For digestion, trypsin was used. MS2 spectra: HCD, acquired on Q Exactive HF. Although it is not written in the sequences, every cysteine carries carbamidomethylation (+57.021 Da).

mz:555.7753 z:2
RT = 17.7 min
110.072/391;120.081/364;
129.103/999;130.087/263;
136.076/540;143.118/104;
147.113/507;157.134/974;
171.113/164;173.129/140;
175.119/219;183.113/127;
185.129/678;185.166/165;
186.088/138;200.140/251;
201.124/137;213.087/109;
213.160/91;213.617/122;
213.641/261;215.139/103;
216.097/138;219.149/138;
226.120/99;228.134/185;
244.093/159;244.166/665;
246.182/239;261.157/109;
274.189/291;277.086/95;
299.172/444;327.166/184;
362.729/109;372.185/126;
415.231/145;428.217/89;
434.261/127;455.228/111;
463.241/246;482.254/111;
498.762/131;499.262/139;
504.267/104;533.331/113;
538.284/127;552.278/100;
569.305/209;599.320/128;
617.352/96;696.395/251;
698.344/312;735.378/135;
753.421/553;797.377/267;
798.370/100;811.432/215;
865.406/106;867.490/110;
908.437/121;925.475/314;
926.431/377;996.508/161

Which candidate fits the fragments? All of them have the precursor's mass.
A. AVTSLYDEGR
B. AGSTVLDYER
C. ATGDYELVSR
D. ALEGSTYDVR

(D)
Count of matched b and y ions: 2 for A, 2 for B, 1 for C and 7 for D.

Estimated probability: 99%
Assignments: imm Y at 136.076, a2 at 157.134, y1 at 175.119, b2 at 185.129, y2 at 274.189, y5++ at 327.166, y3-NH3 at 372.185, y4 at 552.278, y7 at 797.377, y8 at 926.431